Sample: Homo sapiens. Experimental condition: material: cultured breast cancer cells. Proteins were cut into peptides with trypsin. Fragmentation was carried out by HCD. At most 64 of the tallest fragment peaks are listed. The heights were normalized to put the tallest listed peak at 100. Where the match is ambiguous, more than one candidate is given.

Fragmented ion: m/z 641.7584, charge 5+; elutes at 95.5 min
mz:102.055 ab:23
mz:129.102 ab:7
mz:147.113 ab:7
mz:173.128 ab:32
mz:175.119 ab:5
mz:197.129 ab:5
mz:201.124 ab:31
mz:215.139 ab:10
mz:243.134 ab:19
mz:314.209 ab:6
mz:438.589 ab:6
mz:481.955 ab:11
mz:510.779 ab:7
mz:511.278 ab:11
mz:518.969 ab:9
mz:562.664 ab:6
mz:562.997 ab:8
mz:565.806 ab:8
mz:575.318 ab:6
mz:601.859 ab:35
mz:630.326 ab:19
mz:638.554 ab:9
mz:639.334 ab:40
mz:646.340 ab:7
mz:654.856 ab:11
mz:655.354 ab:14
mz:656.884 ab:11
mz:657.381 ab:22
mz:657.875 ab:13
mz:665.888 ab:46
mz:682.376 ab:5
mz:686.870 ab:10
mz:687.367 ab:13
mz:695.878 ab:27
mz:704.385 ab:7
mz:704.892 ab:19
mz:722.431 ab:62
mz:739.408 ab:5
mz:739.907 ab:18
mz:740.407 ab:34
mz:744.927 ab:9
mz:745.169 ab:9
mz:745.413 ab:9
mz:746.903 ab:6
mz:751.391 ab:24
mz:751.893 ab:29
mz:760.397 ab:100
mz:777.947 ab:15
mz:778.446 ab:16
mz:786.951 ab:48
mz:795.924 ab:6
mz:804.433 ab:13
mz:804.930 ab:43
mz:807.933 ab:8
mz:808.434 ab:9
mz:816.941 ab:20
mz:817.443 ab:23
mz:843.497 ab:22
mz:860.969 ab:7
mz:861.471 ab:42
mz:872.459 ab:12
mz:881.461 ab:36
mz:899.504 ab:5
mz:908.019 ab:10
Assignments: 147.113 is y1, 601.859 is y11^2, 665.888 is y12^2, 722.431 is y13^2, 481.955 is y13^3, 786.951 is y14^2, 843.497 is y15^2, 562.664 is y15^3, 908.019 is y16^2, 510.779 is b9^2, 639.334 is b11^2, 695.878 is b12^2, 760.397 is b13^2, 816.941 is b14^2, 881.461 is b15^2, 129.102 is y1-H2O, 656.884 is y12-H2O^2, 657.381 is y12-NH3^2, 777.947 is y14-H2O^2, 778.446 is y14-NH3^2, 899.504 is y16-NH3^2, 565.806 is b10-H2O^2, 630.326 is b11-H2O^2, 686.870 is b12-H2O^2, 687.367 is b12-NH3^2, 751.391 is b13-H2O^2, 751.893 is b13-NH3^2, 807.933 is b14-H2O^2, 808.434 is b14-NH3^2, 872.459 is b15-H2O^2, 102.055 is a1, 201.124 is a2, 215.139 is EL-CO internal, 243.134 is EL internal, 562.997 is y15^3 13C, 817.443 is b14^2 13C
Suggested sequence: EVTQLRHGVQELEIELQSQLSKKAALEK - good, 90%
From protein: Keratin, type I cytoskeletal 9 (KRT9, P35527)
Protein positions: 369-396
Observed mass: 3203.756 Da
Stretches of unproven order: E1-V9, Q10-E11, S18-E27